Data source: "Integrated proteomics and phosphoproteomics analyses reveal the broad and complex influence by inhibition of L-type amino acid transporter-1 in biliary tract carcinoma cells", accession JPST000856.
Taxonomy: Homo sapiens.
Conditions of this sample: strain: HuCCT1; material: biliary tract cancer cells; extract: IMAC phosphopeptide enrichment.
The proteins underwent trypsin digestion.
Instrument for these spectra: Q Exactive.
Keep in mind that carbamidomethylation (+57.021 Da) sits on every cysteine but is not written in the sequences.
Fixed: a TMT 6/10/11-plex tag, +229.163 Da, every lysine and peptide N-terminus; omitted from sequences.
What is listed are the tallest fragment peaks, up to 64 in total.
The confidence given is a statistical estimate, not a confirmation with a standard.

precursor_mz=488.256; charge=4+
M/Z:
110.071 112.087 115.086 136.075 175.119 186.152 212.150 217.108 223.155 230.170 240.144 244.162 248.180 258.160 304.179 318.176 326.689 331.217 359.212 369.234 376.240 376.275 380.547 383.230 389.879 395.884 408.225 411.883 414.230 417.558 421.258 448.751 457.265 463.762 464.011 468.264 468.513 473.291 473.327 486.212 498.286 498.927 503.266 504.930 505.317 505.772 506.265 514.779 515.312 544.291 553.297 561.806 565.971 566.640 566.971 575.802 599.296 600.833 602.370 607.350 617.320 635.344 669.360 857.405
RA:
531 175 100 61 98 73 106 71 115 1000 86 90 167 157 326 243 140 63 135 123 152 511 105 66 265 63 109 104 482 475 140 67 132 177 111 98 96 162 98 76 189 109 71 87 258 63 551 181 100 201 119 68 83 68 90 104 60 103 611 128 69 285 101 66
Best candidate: ERHIMDRT[+79.9663]PEK, 99%
Modifications: phosphorylation on T8
Calculated monoisotopic mass: 1948.9960 Da
Bonds covered: 10 of 10
Protein: Breast cancer anti-estrogen resistance protein 3 (BCAR3, O75815)
Taxon: Homo sapiens
Order taken from the database: none
What each peak is:
y1 376.275
y2 505.317
y3 602.370
b1 359.212
b2 515.312
b2^2+ 258.160
b3^2+ 326.689
b4^2+ 383.230
b5^2+ 448.751
b6^2+ 506.265
b7^3+ 389.879
y5-H3PO4^2+ 421.258
y7-H3PO4^2+ 544.291
y8-H3PO4^2+ 600.833
y9-H3PO4^2+ 669.360
b2-NH3 498.286
b3-NH3 635.344
b3-NH3^2+ 318.176
b7-NH3^2+ 575.802
a1 331.217
prec-H3PO4^4+ 463.762
imm H 110.071
imm R-NH3 112.087
tag ion 230.170
prec-H3PO4^4+ 13C 464.011